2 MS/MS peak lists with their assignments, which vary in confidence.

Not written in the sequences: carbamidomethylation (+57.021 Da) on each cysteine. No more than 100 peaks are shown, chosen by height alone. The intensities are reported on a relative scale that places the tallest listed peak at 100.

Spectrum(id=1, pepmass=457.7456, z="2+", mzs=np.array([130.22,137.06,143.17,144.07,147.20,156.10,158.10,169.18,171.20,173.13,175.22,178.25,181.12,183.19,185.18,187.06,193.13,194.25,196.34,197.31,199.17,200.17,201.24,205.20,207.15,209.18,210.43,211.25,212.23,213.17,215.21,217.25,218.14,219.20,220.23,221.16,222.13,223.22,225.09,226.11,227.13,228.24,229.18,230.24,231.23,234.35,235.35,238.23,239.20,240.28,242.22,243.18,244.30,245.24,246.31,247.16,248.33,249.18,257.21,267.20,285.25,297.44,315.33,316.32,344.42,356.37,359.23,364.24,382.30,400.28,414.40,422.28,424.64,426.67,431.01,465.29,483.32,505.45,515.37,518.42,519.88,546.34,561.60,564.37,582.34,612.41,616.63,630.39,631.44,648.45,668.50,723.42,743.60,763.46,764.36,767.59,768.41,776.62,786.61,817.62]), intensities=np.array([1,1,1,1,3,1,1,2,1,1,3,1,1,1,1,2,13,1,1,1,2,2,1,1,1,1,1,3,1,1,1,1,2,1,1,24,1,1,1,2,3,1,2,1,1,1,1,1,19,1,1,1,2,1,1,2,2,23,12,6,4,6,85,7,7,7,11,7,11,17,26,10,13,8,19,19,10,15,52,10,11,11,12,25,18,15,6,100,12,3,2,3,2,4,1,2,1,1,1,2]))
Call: no peptide assigned

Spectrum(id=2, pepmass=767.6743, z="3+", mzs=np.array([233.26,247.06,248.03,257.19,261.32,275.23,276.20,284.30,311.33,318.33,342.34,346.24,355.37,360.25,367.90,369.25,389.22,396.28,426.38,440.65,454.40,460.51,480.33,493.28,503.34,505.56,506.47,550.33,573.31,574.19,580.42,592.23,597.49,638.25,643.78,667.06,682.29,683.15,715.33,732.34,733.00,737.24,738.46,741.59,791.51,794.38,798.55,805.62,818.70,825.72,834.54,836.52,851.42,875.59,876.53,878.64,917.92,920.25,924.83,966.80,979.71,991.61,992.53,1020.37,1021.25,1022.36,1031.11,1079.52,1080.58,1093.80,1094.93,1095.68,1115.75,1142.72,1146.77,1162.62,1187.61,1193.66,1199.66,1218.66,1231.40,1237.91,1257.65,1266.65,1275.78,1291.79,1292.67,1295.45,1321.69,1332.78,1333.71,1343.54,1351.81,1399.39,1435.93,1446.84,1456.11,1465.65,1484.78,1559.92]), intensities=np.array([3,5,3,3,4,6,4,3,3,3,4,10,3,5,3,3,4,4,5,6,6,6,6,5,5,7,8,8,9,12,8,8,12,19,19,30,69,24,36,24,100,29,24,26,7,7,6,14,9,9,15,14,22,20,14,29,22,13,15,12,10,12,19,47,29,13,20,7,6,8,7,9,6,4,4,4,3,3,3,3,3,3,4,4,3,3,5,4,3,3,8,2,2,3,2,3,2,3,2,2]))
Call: not identified

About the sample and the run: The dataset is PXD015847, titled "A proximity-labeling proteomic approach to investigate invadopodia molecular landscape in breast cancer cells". Sample source (organism): Homo sapiens. Cleavage enzyme: trypsin. Recorded on LTQ Orbitrap Velos. Expect fragment mass errors of up to 0.5 m/z.